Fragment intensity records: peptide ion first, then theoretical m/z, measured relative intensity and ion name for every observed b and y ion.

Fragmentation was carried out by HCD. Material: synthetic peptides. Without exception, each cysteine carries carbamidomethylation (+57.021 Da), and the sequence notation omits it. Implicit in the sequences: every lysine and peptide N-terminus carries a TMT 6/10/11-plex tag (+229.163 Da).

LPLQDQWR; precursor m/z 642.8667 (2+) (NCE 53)
175.1190 <809> = y1
343.2543 <999> = b1
361.1983 <140> = y2
440.3070 <130> = b2
489.2568 <260> = y3
553.3911 <120> = b3
604.2838 <20> = y4
681.4497 <10> = b4
732.3423 <20> = y5
796.4766 <20> = b5
845.4265 <10> = y6
942.4792 <20> = y7

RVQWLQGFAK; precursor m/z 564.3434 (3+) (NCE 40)
193.6393 <160> = b1 2+
243.1735 <30> = b2 2+
297.6943 <20> = y3 2+
307.2028 <320> = b3 2+
376.2757 <709> = y1
400.2425 <340> = b4 2+
447.3128 <899> = y2
456.7845 <280> = b5 2+
485.3397 <150> = b2
520.8138 <380> = b6 2+
549.3245 <320> = b7 2+
594.3813 <290> = y3
613.3983 <250> = b3
622.8587 <100> = b8 2+
651.4027 <999> = y4
658.3773 <60> = b9 2+
779.4613 <390> = y5
799.4776 <270> = b4
892.5453 <130> = y6
912.5617 <200> = b5
1040.6202 <80> = b6
1078.6246 <40> = y7
1097.6417 <120> = b7
1206.6832 <20> = y8
1244.7101 <50> = b8
1305.7517 <20> = y9
1315.7473 <30> = b9

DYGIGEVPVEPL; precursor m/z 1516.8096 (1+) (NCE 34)
132.1019 <20> = y1
229.1547 <60> = y2
345.1971 <140> = b1
508.2605 <70> = b2
554.3184 <30> = y5
565.2819 <190> = b3
678.3660 <170> = b4
735.3875 <150> = b5
864.4301 <999> = b6
963.4985 <539> = b7
1060.5513 <40> = b8
1159.6196 <70> = b9
1288.6622 <80> = b10

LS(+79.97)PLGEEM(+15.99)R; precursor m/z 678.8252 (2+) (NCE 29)
175.1190 <260> = y1
322.1544 <480> = y2
343.2543 <380> = b1
451.1969 <190> = y3
510.2526 <719> = b2
580.2396 <40> = y4
637.2610 <150> = y5
720.3895 <200> = b4
777.4109 <60> = b5
847.3978 <999> = y7
906.4535 <140> = b6
1014.3962 <30> = y8
1035.4961 <210> = b7
1182.5315 <30> = b8

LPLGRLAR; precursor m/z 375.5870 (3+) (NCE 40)
175.1190 <310> = y1
246.1561 <90> = y2
286.6850 <30> = y5 2+
343.2543 <999> = b1
359.2401 <130> = y3
383.7605 <60> = b5 2+
391.7534 <320> = y7 2+
440.3070 <40> = b2
553.3911 <30> = b3
572.3627 <20> = y5
610.4125 <20> = b4
685.4468 <20> = y6
782.4995 <40> = y7

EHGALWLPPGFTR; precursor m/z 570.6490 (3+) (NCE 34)
175.1190 <20> = y1
248.6395 <20> = b2 2+
277.1502 <130> = b3 2+
289.1583 <120> = y5 2+
312.6688 <330> = b4 2+
337.6847 <370> = y6 2+
359.2128 <20> = b1
369.2108 <350> = b5 2+
462.2505 <230> = b6 2+
480.2565 <40> = y4
496.2717 <50> = b2
518.7925 <240> = b7 2+
553.2932 <40> = b3
567.3189 <20> = b8 2+
577.3093 <320> = y5
624.3303 <250> = b4
674.3621 <999> = y6
676.3671 <50> = y12 2+
737.4144 <440> = b5
787.4461 <130> = y7
923.4937 <130> = b6
973.5254 <60> = y8
1036.5778 <60> = b7

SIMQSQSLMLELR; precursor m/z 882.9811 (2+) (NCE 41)
175.1190 <999> = y1
288.2030 <629> = y2
317.2022 <759> = b1
417.2456 <60> = y3
430.2863 <490> = b2
561.3268 <360> = b3
661.3702 <180> = y5
689.3854 <350> = b4
774.4542 <80> = y6
776.4174 <170> = b5
904.4760 <160> = b6
989.5448 <60> = y8
991.5080 <310> = b7
1076.5769 <200> = y9
1104.5920 <120> = b8
1204.6354 <90> = y10
1235.6326 <70> = b9
1335.6759 <150> = y11

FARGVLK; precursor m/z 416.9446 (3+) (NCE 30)
245.1835 <110> = y2 2+
302.6920 <440> = b3 2+
331.2028 <90> = b4 2+
376.2757 <919> = y1
377.2386 <90> = b1
380.7370 <70> = b5 2+
401.2790 <30> = y5 2+
436.7976 <130> = y6 2+
437.2790 <150> = b6 2+
448.2757 <180> = b2
489.3598 <999> = y2
588.4282 <90> = y3
760.4667 <20> = b5
873.5508 <20> = b6

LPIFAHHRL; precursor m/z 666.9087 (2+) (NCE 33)
132.1019 <10> = y1
288.2030 <30> = y2
343.2543 <869> = b1
425.2619 <40> = y3
440.3070 <20> = b2
454.7814 <20> = b6 2+
495.7852 <90> = y8 2+
523.3109 <30> = b7 2+
553.3911 <40> = b3
562.3209 <30> = y4
601.3614 <250> = b8 2+
633.3580 <40> = y5
700.4595 <30> = b4
771.4966 <70> = b5
780.4264 <70> = y6
893.5104 <30> = y7
908.5555 <90> = b6
990.5632 <999> = y8
1045.6145 <30> = b7

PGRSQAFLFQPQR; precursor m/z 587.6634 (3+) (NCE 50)
175.1190 <999> = y1
270.6764 <80> = b3 2+
303.1775 <60> = y2
314.1924 <30> = b4 2+
378.2217 <110> = b5 2+
400.2303 <360> = y3
413.7403 <230> = b6 2+
487.2745 <400> = b7 2+
528.2889 <50> = y4
540.3455 <30> = b3
543.8165 <130> = b8 2+
627.3776 <200> = b4
675.3573 <160> = y5
755.4362 <50> = b5
788.4413 <160> = y6
826.4733 <100> = b6
935.5098 <50> = y7
973.5417 <120> = b7
1006.5469 <60> = y8
1086.6257 <30> = b8
1221.6375 <50> = y10

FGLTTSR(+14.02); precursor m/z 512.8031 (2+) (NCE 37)
189.1346 <999> = y1
276.1666 <100> = y2
377.2386 <270> = b1
434.2601 <270> = b2
478.2620 <120> = y4
547.3442 <400> = b3
591.3461 <50> = y5
648.3675 <569> = y6
749.4395 <180> = b5
836.4716 <120> = b6

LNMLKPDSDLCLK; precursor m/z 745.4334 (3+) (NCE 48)
343.2543 <480> = b1
376.2757 <509> = y1
457.2972 <999> = b2
489.3598 <230> = y2
529.8434 <90> = b5 2+
588.3377 <639> = b3
635.8833 <150> = b7 2+
649.3904 <220> = y3
701.4218 <360> = b4
736.9128 <160> = b9 2+
762.4745 <200> = y4
964.5335 <100> = y6
1176.6132 <140> = y8

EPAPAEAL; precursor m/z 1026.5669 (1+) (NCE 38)
132.1019 <50> = y1
203.1390 <40> = y2
332.1816 <40> = y3
359.2128 <999> = b1
403.2187 <20> = y4
456.2656 <490> = b2
500.2715 <290> = y5
527.3027 <509> = b3
571.3086 <40> = y6
624.3555 <30> = b4
668.3614 <50> = y7
695.3926 <100> = b5
824.4351 <130> = b6
895.4723 <30> = b7